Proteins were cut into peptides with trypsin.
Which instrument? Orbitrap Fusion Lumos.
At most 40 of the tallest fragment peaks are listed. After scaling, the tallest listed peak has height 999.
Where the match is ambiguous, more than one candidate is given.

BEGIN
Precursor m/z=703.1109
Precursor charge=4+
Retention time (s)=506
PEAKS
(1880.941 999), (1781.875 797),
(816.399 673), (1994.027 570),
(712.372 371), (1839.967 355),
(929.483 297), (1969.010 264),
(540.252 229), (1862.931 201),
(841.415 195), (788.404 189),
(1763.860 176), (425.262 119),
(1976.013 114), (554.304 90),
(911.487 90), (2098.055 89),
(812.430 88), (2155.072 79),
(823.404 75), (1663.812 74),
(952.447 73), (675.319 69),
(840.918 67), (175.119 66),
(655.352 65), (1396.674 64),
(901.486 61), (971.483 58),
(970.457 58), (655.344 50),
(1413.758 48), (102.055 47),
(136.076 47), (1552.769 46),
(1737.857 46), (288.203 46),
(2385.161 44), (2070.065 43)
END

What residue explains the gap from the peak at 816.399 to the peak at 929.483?
Delta = 113.084; match: leucine or isoleucine (L/I) (residue mass 113.084).

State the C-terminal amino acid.
R (arginine).

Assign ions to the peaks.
[(175.12, "y1"), (288.20, "y2"), (425.26, "y3"), (554.30, "y4"), (655.35, "y5"), (712.37, "y6"), (841.42, "y7"), (970.46, "y8"), (1396.67, "y12"), (1552.77, "y13"), (840.92, "y14++"), (1781.88, "y15"), (1880.94, "y16"), (1994.03, "y17"), (540.25, "b5"), (816.40, "b7"), (929.48, "b8"), (1413.76, "b12"), (1839.97, "b16"), (1969.01, "b17"), (2098.06, "b18"), (2155.07, "b19"), (2385.16, "b21"), (823.40, "y7-H2O"), (952.45, "y8-H2O"), (1663.81, "y14-NH3"), (1763.86, "y15-H2O"), (1862.93, "y16-H2O"), (1976.01, "y17-H2O"), (788.40, "a7"), (901.49, "a8"), (2070.07, "a18"), (102.06, "imm(E)"), (136.08, "imm(Y)")]

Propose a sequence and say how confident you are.
NGRPDYIIVTQRPLTDEEGTEHLR
Probability: 0.99

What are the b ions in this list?
b5, b7, b8, b12, b16, b17, b18, b19 and b21.

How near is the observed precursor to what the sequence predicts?
From the calculated m/z, 703.1111, an error of -0.3 ppm follows.

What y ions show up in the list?
y1, y2, y3, y4, y5, y6, y7, y8, y12, y13, y14, y15, y16 and y17.